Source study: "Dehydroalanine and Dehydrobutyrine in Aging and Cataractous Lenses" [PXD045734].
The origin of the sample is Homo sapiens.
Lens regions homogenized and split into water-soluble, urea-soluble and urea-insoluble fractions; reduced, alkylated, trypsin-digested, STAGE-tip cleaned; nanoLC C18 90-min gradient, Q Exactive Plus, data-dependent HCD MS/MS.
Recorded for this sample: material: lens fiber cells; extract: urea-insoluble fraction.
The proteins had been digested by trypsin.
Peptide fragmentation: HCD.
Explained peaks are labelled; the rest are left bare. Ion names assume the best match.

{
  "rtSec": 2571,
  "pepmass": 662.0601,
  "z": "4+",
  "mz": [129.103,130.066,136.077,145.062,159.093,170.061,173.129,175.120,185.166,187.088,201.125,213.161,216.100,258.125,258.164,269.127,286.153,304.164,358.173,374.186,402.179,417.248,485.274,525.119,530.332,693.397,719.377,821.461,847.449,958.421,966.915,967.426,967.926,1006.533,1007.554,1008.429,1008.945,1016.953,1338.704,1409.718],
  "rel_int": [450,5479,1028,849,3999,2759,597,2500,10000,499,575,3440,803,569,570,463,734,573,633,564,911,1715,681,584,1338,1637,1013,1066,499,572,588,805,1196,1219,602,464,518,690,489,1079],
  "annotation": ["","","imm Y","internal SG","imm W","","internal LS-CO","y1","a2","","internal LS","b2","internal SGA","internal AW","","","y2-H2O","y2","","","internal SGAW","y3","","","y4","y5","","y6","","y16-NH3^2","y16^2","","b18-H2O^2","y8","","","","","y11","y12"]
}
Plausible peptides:
1. VLSGAWVGFEHAGFQGQQYILER plus an iron(III) ion in place of three protons (+52.911 Da), site not determined [0.90]
Protein match: Beta-crystallin A4 (CRYBA4, P53673) | Residues: 49-71 | Precursor neutral mass: 2644.211 Da